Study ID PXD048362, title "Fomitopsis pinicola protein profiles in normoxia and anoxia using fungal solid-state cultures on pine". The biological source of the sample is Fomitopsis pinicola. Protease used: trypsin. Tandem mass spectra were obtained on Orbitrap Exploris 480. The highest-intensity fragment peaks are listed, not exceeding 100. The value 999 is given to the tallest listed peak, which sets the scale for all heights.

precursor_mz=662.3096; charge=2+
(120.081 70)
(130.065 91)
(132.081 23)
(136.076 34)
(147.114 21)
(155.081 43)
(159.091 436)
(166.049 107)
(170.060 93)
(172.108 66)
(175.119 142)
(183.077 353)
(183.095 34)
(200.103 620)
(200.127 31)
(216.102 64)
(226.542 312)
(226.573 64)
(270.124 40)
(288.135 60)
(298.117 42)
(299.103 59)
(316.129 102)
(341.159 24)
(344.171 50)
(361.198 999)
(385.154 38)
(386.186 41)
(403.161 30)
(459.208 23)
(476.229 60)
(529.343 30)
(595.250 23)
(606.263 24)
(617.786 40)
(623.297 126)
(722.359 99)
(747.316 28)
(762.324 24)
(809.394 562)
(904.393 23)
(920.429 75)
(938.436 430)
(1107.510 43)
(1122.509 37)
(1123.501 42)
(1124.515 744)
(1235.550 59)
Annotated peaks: {"361.198": "y2", "1124.515": "y8", "200.103": "b2", "809.394": "y6", "159.091": "immonium W", "938.436": "y7", "183.077": "b2-NH3", "175.119": "y1", "623.297": "y4", "316.129": "int(WE)", "722.359": "y5", "920.429": "y7-H2O", "120.081": "immonium F", "172.108": "a2", "288.135": "int(WE-CO)", "476.229": "y3", "1235.550": "y9-NH3", "344.171": "y2-NH3", "298.117": "int(WE-H2O)", "386.186": "b3", "617.786": "y9-H2O^2", "403.161": "int(WES)", "606.263": "y4-NH3"}
Peptide call: AQWESVFDWR (0.99)
PTMs: none
Calculated mass: 1322.6044 Da
Error: +0.2 ppm
Explained intensity: 79%
Bond coverage: 8 of 9
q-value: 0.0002
Precursor neutral mass: 1322.605 Da
Residues whose order the peaks leave open: A1-Q2